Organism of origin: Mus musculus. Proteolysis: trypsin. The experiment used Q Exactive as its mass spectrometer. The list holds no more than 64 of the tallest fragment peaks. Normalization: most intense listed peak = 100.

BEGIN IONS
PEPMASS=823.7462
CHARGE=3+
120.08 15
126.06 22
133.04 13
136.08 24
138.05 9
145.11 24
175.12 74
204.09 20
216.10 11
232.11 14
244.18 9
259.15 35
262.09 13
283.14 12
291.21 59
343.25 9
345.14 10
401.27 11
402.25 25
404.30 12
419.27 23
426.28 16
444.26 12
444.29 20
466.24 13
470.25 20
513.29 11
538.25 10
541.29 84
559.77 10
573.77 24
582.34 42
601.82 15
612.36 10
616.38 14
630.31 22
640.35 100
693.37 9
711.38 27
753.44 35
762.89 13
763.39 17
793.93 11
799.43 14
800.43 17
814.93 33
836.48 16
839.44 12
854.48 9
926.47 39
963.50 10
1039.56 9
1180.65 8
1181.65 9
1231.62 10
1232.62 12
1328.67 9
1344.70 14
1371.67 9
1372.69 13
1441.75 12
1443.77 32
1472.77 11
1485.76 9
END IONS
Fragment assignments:
291.21: y1
419.27: y2
582.34: y3
711.38: y4
839.44: y5
926.47: y6
1039.56: y7
259.15: b1
470.25: b3
541.29: b4
640.35: b5
753.44: b6
854.48: b7
401.27: y2-18
402.25: y2-17
693.37: y4-18
836.48: b7-18
513.29: a4
612.36: a5
216.10: internal SQ
262.09: internal TC[Carbamidomethyl]
283.14: internal PNA
345.14: internal SQE
133.04: imm. C(cam)
136.08: imm. Y
145.11: intact tag
Match: [iTRAQ4plex]-NPNAVLTC[Carbamidomethyl]VDDSLSQEYQK[iTRAQ4plex]
Match confidence: 0.99
Calculated monoisotopic mass: 2468.2097 Da; Protein match: Ras GTPase-activating-like protein IQGAP2 (Iqgap2, Q3UQ44); Taxon: Mus musculus; Measured neutral mass: 2468.217 Da